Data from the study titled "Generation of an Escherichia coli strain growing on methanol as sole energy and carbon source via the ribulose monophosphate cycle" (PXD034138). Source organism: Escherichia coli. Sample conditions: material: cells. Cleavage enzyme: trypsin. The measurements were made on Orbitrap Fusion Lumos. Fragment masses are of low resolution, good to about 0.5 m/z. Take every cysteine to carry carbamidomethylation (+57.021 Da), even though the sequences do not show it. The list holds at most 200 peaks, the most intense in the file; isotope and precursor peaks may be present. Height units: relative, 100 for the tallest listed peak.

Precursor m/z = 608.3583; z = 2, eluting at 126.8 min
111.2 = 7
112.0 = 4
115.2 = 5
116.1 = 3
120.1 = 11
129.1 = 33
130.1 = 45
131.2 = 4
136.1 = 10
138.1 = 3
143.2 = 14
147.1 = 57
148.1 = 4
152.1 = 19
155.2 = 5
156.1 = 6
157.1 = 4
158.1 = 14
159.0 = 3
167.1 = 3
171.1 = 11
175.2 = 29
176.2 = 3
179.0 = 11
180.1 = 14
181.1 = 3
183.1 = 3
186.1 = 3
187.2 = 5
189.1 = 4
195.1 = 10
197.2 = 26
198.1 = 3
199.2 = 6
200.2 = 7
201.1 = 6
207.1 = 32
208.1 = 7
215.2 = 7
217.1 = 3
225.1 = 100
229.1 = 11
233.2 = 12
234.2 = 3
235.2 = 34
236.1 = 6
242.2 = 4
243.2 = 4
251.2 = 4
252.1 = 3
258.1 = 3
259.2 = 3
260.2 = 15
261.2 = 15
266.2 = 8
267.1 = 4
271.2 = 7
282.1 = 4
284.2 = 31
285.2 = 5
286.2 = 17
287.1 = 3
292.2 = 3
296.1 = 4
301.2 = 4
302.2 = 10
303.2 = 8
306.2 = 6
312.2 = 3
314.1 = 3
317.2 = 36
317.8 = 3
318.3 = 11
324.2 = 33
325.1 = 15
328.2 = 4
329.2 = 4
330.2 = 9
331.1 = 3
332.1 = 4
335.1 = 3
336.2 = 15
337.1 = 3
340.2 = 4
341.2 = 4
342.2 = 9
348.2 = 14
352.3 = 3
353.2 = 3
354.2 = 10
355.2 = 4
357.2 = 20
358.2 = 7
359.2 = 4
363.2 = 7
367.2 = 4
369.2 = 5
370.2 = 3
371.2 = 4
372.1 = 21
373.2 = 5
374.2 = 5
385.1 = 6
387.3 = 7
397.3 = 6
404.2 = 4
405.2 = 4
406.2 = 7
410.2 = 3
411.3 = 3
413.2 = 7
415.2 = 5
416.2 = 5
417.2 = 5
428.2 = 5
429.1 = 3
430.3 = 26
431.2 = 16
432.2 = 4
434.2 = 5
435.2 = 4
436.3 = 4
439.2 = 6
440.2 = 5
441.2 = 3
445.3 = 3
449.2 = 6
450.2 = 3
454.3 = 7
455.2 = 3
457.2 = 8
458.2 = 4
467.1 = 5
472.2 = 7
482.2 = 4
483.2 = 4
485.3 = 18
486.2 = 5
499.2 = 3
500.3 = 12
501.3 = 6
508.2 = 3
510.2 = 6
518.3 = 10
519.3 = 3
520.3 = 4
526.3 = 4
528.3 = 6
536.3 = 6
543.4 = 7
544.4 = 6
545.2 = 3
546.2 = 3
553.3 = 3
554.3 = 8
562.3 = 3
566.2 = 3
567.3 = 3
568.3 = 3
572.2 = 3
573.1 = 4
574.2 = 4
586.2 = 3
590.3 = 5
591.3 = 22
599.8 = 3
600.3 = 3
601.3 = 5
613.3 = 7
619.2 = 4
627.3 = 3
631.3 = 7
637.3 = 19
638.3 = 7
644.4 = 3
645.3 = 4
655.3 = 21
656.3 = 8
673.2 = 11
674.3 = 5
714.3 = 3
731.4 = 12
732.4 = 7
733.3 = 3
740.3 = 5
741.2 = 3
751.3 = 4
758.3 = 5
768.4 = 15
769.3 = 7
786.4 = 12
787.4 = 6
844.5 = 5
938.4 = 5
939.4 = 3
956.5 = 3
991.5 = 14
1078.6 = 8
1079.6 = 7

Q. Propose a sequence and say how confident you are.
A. HSFISTLLGIK
P(correct): 0.99

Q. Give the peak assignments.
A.
147.1 y1
260.2 y2
317.2 y3
430.3 y4
543.4 y5
644.4 y6
731.4 y7
844.5 y8
991.5 y9
1078.6 y10
225.1 b2
372.1 b3
485.3 b4
572.2 b5
673.2 b6
786.4 b7
956.5 b9
129.1 y1-H2O
207.1 b2-H2O
354.2 b3-H2O
655.3 b6-H2O
768.4 b7-H2O
197.2 a2
457.2 a4
120.1 imm. F
373.2 b3 13C
486.2 b4 13C
656.3 b6-H2O 13C
674.3 b6 13C
732.4 y7 13C
769.3 b7-H2O 13C
787.4 b7 13C
1079.6 y10 13C

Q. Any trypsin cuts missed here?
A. Missed cleavages: none.